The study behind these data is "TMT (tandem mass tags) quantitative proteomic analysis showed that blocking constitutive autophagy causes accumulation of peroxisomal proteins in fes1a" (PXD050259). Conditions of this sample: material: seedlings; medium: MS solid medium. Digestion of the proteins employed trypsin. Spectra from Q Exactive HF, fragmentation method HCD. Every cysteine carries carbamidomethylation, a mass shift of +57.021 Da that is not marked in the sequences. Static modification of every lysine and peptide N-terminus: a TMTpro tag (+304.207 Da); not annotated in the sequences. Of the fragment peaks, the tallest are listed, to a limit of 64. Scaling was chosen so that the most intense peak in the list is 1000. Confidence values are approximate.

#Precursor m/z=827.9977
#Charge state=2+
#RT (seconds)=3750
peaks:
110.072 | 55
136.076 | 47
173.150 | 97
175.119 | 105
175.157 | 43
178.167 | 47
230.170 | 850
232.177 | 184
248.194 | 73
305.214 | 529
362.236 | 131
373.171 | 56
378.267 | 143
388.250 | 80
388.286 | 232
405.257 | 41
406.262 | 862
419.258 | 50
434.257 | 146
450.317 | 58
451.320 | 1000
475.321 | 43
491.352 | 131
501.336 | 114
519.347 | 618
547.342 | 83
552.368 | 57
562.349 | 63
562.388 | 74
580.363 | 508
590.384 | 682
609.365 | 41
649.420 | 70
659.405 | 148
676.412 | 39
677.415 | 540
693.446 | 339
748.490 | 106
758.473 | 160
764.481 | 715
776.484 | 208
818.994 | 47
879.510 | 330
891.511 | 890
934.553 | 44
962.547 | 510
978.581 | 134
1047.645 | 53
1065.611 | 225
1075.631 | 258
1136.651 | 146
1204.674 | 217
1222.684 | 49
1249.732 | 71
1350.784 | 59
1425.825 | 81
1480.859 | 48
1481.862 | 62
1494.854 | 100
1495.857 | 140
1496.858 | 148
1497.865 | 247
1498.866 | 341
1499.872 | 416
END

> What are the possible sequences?
#1 TLASVDALEK (confidence 99%)

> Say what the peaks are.
305.21 is whole tag | 373.17 is int. ASVD | 378.27 is a1 | 406.26 is b1 | 451.32 is y1 | 491.35 is a2 | 501.34 is b2-H2O | 519.35 is b2 | 562.35 is y2-H2O | 562.39 is a3 | 580.36 is y2 | 590.38 is b3 | 649.42 is a4 | 659.41 is b4-H2O | 677.42 is b4 | 693.45 is y3 | 748.49 is a5 | 758.47 is b5-H2O | 764.48 is y4 | 776.48 is b5 | 818.99 is prec-H2O^2 | 879.51 is y5 | 891.51 is b6 | 934.55 is a7 | 962.55 is b7 | 978.58 is y6 | 1065.61 is y7 | 1075.63 is b8 | 1136.65 is y8 | 1204.67 is b9 | 1249.73 is y9

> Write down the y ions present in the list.
y1, y2, y3, y4, y5, y6, y7, y8 and y9.

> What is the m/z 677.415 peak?
It is b4 at m/z 677.415: the first 4 residues (TLAS), charge 1+.

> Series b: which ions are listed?
b1, b2, b3, b4, b5, b6, b7, b8 and b9.

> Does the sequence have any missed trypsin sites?
No missed sites.